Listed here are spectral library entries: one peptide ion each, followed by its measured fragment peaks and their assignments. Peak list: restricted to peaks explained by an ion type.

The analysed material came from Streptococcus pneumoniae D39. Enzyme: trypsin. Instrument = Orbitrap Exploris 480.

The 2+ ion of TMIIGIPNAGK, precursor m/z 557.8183
882.547 = 12 y_9 | 865.528 = 5 y_9-NH3
769.461 = 40 y_8 | 656.373 = 48 y_7
599.356 = 5 y_6 | 486.266 = 100 y_5
346.180 = 18 b_3 | 283.142 = 8 int(PNA)
275.172 = 10 y_3 | 258.143 = 6 y_3-NH3
233.095 = 64 b_2 | 205.101 = 54 a_2
147.113 = 5 y_1 | 130.087 = 5 y_1-NH3
129.102 = 38 y_1-H2O
Est. probability: 99%

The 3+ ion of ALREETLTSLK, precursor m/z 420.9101
813.441 = 9 b_7 | 700.361 = 73 b_6
682.350 = 47 b_6-H2O | 662.406 = 12 y_6
644.402 = 5 y_6-H2O | 599.315 = 55 b_5
595.341 = 22 y_10++ | 586.344 = 9 y_10-H2O++
571.323 = 19 a_5 | 561.360 = 31 y_5
543.349 = 6 y_5-H2O | 538.799 = 28 y_9++
529.796 = 11 y_9-H2O++ | 528.279 = 8 int(LREE)
516.240 = 4 int(REET) | 470.272 = 11 b_4
448.277 = 100 y_4 | 442.275 = 4 a_4
430.267 = 7 y_4-H2O | 415.194 = 9 int(REE)
347.230 = 32 y_3 | 341.681 = 4 b_6-H2O++
341.228 = 8 b_3 | 260.197 = 27 y_2
242.187 = 5 y_2-H2O | 215.139 = 6 int(TL)
189.087 = 7 int(TS) | 187.144 = 13 int(TL-CO)
185.129 = 4 b_2 | 171.077 = 5 int(TS-H2O)
157.133 = 30 a_2 | 147.113 = 51 y_1
Est. probability: 99%

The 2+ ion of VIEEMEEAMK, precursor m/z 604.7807
1109.507 = 8 y_9 | 996.401 = 82 y_8
978.393 = 13 y_8-H2O | 867.354 = 22 y_7
738.313 = 22 y_6 | 607.274 = 14 y_5
478.232 = 12 y_4 | 461.169 = 8 int(MEEA)
390.134 = 7 int(EEM) | 372.122 = 6 int(EEM-H2O)
349.192 = 13 y_3 | 330.131 = 7 int(EEA)
278.155 = 9 y_2 | 259.092 = 7 int(EE)
243.134 = 5 int(IE) | 213.159 = 24 b_2
185.165 = 100 a_2 | 147.113 = 16 y_1
129.102 = 15 y_1-H2O
Est. probability: 99%

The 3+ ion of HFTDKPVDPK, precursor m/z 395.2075
629.308 = 10 b_5 | 555.309 = 7 y_5
501.210 = 21 b_4 | 470.731 = 14 b_8++
285.134 = 36 b_2 | 257.139 = 22 a_2
244.165 = 100 y_2 | 226.155 = 18 y_2-H2O
147.113 = 34 y_1 | 130.086 = 10 y_1-NH3
129.102 = 54 y_1-H2O
Est. probability: 99%

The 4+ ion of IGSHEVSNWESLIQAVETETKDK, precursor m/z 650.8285
1149.590 = 42 y_10 isotope | 1148.579 = 36 y_10
1020.520 = 100 y_9 | 993.450 = 20 b_9-NH3
949.491 = 59 y_8 | 850.417 = 71 y_7
824.393 = 89 b_8 | 806.389 = 24 b_8-H2O
731.390 = 34 y_13++ | 721.385 = 35 y_6
631.337 = 32 y_11++ | 623.325 = 31 b_6
566.283 = 56 y_10-NH3++ | 565.791 = 48 y_10-H2O++
516.250 = 22 int(WESL) | 505.737 = 19 b_9++
491.291 = 27 y_4 | 262.139 = 20 y_2
201.123 = 34 int(SL)
Est. probability: 99%